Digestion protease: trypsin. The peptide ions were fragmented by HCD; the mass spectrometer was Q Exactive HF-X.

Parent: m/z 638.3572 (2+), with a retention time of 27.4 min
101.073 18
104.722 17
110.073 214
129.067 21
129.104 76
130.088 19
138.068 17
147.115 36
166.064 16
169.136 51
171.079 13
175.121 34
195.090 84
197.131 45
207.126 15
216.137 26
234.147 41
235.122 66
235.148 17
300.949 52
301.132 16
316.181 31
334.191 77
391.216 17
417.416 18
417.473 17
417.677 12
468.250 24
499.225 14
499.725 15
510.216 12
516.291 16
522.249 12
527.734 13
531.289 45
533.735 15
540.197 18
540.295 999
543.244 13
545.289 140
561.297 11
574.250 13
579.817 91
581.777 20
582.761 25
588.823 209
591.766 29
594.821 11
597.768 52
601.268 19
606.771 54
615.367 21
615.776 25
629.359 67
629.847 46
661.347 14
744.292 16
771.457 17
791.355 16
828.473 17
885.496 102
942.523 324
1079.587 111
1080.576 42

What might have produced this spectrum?
VPHGGGGVVQNVR
ID confidence: 99%

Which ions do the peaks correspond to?
101.073 (imm(Q)) | 110.073 (imm(H)) | 169.136 (a2) | 175.121 (y1) | 195.090 (int. HG) | 197.131 (b2) | 207.126 (int. PH-CO) | 235.122 (int. PH) | 316.181 (b3-H2O) | 334.191 (b3) | 391.216 (b4) | 516.291 (y4) | 540.295 (y11++) | 588.823 (y12++) | 615.367 (y5) | 629.359 (p-H2O++) | 629.847 (p-NH3++) | 661.347 (b8) | 771.457 (y7) | 828.473 (y8) | 885.496 (y9) | 942.523 (y10) | 1079.587 (y11)

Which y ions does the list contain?
y1, y4, y5, y7, y8, y9, y10, y11 and y12.

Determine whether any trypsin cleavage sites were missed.
Missed cleavages: none.